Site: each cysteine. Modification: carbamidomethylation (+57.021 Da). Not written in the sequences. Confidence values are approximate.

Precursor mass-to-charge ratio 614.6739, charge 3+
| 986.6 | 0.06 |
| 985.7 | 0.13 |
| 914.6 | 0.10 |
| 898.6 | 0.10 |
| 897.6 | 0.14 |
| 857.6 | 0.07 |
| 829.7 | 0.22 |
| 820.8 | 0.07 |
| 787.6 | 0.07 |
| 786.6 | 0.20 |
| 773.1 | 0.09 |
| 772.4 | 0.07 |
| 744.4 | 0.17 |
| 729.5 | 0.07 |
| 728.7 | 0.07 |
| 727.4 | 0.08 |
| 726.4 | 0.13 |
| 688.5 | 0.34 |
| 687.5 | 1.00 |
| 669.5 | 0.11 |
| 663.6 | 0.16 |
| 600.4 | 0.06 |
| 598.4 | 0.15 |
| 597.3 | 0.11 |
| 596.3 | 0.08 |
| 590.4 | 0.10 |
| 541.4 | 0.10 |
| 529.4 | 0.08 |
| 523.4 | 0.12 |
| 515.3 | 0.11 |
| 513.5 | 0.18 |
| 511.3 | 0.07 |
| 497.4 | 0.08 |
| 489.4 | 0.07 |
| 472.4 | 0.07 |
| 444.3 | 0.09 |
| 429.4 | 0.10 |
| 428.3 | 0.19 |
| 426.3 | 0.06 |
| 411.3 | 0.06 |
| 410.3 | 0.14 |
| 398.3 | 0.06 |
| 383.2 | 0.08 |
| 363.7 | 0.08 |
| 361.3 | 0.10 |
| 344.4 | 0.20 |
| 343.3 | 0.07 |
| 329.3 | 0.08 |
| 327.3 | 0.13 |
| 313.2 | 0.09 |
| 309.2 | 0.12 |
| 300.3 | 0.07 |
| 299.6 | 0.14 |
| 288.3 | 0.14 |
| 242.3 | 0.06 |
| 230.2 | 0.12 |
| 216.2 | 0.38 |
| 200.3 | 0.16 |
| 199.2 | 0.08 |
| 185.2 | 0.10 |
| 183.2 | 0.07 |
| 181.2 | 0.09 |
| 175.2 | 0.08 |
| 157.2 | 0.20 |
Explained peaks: 361.3 y3, 181.2 y3^2, 489.4 y4, 590.4 y5, 687.5 y6, 786.6 y7, 914.6 y8, 985.7 y9, 216.2 b2, 329.3 b3, 444.3 b4, 515.3 b5, 744.4 b7, 857.6 b8, 242.3 y2-18, 343.3 y3-18, 472.4 y4-17, 669.5 y6-18, 897.6 y8-17, 199.2 b2-17, 426.3 b4-18, 497.4 b5-18, 598.4 b6-18, 726.4 b7-18, 688.5 y6+i, 787.6 y7+i, 898.6 y8-17+i, 986.6 y9+i
ID: SQLDATQLAQVPTQTLK
ID confidence: high, 99%
Lower-ranked matches: nothing close
Modifications: none | Molecular formula: C79H136N22O28 | Monoisotopic mass: 1840.9894 Da | Precursor mass error: +5.7 ppm | Share of listed intensity explained: 52% | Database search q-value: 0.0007

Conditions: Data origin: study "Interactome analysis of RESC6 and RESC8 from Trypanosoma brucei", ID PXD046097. Sample: Trypanosoma brucei. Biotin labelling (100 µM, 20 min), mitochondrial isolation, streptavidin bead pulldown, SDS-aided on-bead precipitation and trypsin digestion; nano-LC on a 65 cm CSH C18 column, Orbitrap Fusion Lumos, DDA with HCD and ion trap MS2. Recorded for this sample: strain: procyclic form 29-13; material: mitochondrial extract; extract: streptavidin pulldown of biotinylated proteins; genotype: parental (no TurboID). For digestion, trypsin was used. Peptides were fragmented with HCD and the spectra were recorded on Orbitrap Fusion Lumos. Fragments were measured at unit resolution, so match them within 0.5 m/z.